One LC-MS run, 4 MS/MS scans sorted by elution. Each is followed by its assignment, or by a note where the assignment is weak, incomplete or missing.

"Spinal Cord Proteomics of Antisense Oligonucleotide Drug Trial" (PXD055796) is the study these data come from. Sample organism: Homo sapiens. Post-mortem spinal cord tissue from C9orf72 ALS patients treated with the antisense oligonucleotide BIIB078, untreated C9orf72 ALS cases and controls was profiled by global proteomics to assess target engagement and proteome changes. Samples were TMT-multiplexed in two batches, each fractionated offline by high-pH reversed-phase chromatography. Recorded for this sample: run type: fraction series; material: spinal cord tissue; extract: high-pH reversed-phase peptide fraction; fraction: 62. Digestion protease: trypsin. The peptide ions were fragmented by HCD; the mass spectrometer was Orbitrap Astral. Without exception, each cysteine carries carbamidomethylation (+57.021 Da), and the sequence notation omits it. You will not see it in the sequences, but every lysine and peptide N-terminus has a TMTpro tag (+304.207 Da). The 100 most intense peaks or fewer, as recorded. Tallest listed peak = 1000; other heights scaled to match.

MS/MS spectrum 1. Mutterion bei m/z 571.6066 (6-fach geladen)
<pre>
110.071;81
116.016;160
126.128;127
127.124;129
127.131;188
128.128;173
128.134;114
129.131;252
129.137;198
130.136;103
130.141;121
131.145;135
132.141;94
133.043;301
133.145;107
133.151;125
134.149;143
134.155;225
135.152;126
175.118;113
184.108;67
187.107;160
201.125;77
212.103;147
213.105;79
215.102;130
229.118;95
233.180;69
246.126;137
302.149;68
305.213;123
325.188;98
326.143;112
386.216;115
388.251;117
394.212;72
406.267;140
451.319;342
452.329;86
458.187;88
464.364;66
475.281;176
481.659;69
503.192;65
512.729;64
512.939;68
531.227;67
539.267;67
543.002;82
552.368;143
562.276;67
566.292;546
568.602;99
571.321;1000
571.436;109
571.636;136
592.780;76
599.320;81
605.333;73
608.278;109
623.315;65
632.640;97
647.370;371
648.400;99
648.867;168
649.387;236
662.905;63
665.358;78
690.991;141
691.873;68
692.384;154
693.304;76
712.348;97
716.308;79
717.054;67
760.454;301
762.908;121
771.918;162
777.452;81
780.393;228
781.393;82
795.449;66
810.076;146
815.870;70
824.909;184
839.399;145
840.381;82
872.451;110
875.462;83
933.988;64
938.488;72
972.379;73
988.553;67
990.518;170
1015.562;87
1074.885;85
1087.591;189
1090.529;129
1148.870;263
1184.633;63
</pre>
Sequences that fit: {"TCVDVNECDLNPNICLSGTCENTK with an M+3 precursor": "likely"}
Peak annotations: tag reporter (126.13); tag reporter (127.12); tag reporter (127.13); tag reporter (128.13); tag reporter (128.13); tag reporter (129.13); tag reporter (129.14); tag reporter (130.14); tag reporter (130.14); tag reporter (131.15); tag reporter (132.14); immonium C(cam) (133.04); tag reporter (133.15); tag reporter (133.15); tag reporter (134.15); tag reporter (134.16); tag reporter (135.15); intact tag (305.21); int. LNP (325.19); int. NPN (326.14); b1 (406.27); y1 (451.32); int. DVNE (458.19); int. VNEC (503.19); y2 (552.37); b2 (566.29); y3-18 (648.40); y3-17 (649.39); b3 (665.36); y4-18 (777.45); b4 (780.39); b4 iso1 (781.39); y4 (795.45)

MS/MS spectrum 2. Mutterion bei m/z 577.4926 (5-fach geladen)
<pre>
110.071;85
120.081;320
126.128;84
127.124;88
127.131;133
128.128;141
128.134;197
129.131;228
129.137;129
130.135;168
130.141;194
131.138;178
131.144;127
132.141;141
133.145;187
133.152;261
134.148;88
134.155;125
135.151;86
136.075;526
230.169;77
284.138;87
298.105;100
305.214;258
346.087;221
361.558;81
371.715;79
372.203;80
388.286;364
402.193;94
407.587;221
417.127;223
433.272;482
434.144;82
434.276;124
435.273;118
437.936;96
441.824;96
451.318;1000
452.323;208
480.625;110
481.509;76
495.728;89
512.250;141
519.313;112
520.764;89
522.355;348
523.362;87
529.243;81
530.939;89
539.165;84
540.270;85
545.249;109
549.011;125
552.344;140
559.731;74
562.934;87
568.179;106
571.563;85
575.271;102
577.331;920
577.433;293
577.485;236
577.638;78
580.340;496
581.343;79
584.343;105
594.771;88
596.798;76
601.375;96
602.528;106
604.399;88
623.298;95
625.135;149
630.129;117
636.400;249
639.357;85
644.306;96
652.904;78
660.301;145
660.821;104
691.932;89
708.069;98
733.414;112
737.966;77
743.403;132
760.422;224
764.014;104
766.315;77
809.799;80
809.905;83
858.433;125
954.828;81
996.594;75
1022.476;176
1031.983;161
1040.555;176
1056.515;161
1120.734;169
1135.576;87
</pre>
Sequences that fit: {"QFYDQALQQAVVDDDANNAK with a sodium ion in place of a proton (+21.982 Da) (unlocalised)": "very likely"}
Peak annotations: immonium F (120.08); tag reporter (126.13); tag reporter (127.12); tag reporter (127.13); tag reporter (128.13); tag reporter (128.13); tag reporter (129.13); tag reporter (129.14); tag reporter (130.14); tag reporter (130.14); tag reporter (131.14); tag reporter (131.14); tag reporter (132.14); tag reporter (133.15); tag reporter (133.15); tag reporter (134.15); tag reporter (134.16); tag reporter (135.15); immonium Y (136.08); intact tag (305.21); b1 (433.27); b1 iso1 (434.28); y1 (451.32); y1 iso1 (452.32); y2 (522.36); y2 iso1 (523.36); a2 (552.34); b2 (580.34); b2 iso1 (581.34); y8^2 (594.77); y3 (636.40); y9^2 (644.31); y4-17 (733.41); b3 (743.40); b4 (858.43)

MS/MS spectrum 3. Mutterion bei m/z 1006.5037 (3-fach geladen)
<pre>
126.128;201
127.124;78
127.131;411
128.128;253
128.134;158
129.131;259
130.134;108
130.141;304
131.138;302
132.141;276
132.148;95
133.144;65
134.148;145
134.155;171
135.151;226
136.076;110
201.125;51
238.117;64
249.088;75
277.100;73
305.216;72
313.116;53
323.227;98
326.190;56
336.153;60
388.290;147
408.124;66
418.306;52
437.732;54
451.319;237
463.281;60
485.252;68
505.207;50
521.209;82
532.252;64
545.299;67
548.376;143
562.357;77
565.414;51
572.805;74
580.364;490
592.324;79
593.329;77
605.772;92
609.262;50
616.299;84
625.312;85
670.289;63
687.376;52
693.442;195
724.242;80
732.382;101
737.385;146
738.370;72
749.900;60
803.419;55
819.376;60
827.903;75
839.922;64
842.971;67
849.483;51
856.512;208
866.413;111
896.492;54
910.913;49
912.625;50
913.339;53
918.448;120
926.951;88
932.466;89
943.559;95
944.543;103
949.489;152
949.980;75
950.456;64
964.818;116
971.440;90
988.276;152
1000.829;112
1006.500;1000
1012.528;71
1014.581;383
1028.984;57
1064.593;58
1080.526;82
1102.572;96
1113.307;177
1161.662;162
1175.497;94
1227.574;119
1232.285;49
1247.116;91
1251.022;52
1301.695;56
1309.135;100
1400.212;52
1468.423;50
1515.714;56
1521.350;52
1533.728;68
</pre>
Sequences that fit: {"ASERAEM[Oxidation]MELN[Deamidated]DRFASYIEK with an M+2 precursor": "toss-up"}
Peak annotations: tag reporter (126.13); tag reporter (127.12); tag reporter (127.13); tag reporter (128.13); tag reporter (128.13); tag reporter (129.13); tag reporter (130.13); tag reporter (130.14); tag reporter (131.14); tag reporter (132.14); tag reporter (132.15); tag reporter (133.14); tag reporter (134.15); tag reporter (134.16); tag reporter (135.15); immonium Y (136.08); intact tag (305.22); int. EM[Oxidation]M (408.12); y1 (451.32); b2 (463.28); int. M[Oxidation]MEL (521.21); y2-18 (562.36); y7-17^2 (572.81); y2 (580.36); b3 (592.32); b3 iso1 (593.33); y3 (693.44); y4 (856.51); y5 (943.56); y6 (1014.58); b16^2 (1080.53); y7 (1161.66)

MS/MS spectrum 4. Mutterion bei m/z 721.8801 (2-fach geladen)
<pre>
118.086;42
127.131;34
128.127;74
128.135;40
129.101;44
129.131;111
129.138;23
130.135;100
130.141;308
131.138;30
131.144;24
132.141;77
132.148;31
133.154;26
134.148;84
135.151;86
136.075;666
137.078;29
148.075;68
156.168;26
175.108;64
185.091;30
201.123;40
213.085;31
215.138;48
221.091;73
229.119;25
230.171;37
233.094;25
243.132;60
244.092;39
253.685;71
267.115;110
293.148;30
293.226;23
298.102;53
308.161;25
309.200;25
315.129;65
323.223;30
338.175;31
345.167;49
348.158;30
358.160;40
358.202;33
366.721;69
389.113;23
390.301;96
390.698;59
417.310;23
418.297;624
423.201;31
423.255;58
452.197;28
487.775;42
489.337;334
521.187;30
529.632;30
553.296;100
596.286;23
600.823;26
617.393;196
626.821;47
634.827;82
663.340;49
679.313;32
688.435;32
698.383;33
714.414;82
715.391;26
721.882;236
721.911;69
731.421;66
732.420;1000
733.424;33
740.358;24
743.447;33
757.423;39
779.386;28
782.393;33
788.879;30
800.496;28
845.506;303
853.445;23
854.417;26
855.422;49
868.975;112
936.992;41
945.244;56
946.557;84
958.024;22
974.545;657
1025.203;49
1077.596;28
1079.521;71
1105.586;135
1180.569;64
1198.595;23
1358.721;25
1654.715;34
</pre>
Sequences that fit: {"IAQDLEMYGV": "near certain"}
Peak annotations: y1 (118.09); tag reporter (127.13); tag reporter (128.13); tag reporter (128.14); tag reporter (129.13); tag reporter (129.14); tag reporter (130.14); tag reporter (130.14); tag reporter (131.14); tag reporter (131.14); tag reporter (132.14); tag reporter (132.15); tag reporter (133.15); tag reporter (134.15); tag reporter (135.15); immonium Y (136.08); immonium Y iso1 (137.08); y2 (175.11); int. DL-28 (201.12); int. LE-28 (215.14); int. YG (221.09); int. DL (229.12); int. LE (243.13); int. QD (244.09); int. AQD (315.13); y3 (338.18); int. DLE (358.16); a1 (390.30); b1 (418.30); b2 (489.34); b3 (617.39); b4-18 (714.41); b4-17 (715.39); parent^2 (721.88); b4 (732.42); b4 iso1 (733.42); b5 (845.51); a6 (946.56); b6 (974.55); a7 (1077.60); b7 (1105.59)